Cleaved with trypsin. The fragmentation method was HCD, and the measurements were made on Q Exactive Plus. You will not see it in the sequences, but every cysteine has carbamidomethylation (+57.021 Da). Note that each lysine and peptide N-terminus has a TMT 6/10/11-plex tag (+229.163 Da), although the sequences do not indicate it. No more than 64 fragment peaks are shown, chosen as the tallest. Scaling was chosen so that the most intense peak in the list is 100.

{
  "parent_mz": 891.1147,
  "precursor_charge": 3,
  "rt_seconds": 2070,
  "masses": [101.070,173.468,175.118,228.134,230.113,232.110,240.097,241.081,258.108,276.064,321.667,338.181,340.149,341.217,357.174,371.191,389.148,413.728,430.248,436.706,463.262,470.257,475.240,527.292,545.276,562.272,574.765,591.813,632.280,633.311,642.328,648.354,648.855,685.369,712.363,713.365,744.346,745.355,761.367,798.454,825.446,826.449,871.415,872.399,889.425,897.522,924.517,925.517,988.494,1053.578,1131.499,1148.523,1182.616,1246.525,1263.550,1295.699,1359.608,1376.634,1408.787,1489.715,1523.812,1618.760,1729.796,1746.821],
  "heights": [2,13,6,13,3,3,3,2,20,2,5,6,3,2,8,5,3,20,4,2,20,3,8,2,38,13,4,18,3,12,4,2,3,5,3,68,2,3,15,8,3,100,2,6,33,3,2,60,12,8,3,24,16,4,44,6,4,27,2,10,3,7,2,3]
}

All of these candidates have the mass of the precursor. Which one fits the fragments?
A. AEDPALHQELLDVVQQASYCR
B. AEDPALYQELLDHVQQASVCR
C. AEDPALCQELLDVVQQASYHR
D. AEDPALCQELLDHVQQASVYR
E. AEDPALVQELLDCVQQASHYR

The peptide is AEDPALVQELLDCVQQASHYR (E). Totals of matched b and y ions: 6 for A, 6 for B, 12 for C, 7 for D and 27 for E.

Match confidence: firm, 99%
Peak annotations:
- imm. Q, 101.070
- y1, 175.118
- internal VQ, 228.134
- internal QE-CO, 230.113
- internal QE-H2O, 240.097
- internal QE, 258.108
- internal DC, 276.064
- y2, 338.181
- internal LVQ, 341.217
- internal VQE, 357.174
- internal QEL, 371.191
- internal LDC, 389.148
- b2, 430.248
- y7-NH3++, 436.706
- internal LVQE, 470.257
- y3, 475.240
- b3, 545.276
- y4, 562.272
- y9++, 574.765
- y10++, 632.280
- y5, 633.311
- b4, 642.328
- a5, 685.369
- b5, 713.365
- y6-NH3, 744.346
- y6, 761.367
- a6, 798.454
- b6, 826.449
- y7-H2O, 871.415
- y7-NH3, 872.399
- y7, 889.425
- a7, 897.522
- b7, 925.517
- y8, 988.494
- b8, 1053.578
- y9-NH3, 1131.499
- y9, 1148.523
- b9, 1182.616
- y10-NH3, 1246.525
- y10, 1263.550
- b10, 1295.699
- y11-NH3, 1359.608
- y11, 1376.634
- b11, 1408.787
- y12, 1489.715
- b12, 1523.812
- y13, 1618.760
- y14-NH3, 1729.796
- y14, 1746.821